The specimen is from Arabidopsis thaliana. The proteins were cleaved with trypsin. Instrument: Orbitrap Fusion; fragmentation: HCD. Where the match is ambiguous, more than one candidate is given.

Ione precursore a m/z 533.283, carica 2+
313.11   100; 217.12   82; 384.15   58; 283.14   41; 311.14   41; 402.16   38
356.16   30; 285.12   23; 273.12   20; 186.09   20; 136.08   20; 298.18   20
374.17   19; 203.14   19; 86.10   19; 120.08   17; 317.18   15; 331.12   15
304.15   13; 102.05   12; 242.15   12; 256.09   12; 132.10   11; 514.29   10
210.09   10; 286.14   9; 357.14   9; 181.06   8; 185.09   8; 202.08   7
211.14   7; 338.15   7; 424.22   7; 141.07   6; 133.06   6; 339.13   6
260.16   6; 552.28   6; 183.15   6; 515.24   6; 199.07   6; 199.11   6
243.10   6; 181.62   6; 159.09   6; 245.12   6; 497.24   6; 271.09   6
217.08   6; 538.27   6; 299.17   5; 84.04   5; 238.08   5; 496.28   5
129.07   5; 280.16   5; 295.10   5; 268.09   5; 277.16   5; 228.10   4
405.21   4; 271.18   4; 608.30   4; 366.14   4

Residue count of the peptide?
9 residues.

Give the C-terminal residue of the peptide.
T = threonine.

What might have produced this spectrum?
{"FYIQPLSPT": "98%"}

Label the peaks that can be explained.
217.12 = y2, 283.14 = a2, 311.14 = b2, 136.08 = Imm-Y, 298.18 = internal PLS, 86.10 = Imm-L/I, 120.08 = Imm-F, 304.15 = y3, 102.05 = y1-H2O, 514.29 = y5, 286.14 = y3-H2O, 424.22 = b3, 552.28 = b4, 199.11 = y2-H2O, 84.04 = Imm-Q-NH3, 496.28 = y5-H2O, 280.16 = internal PLS-H2O, 405.21 = internal YIQ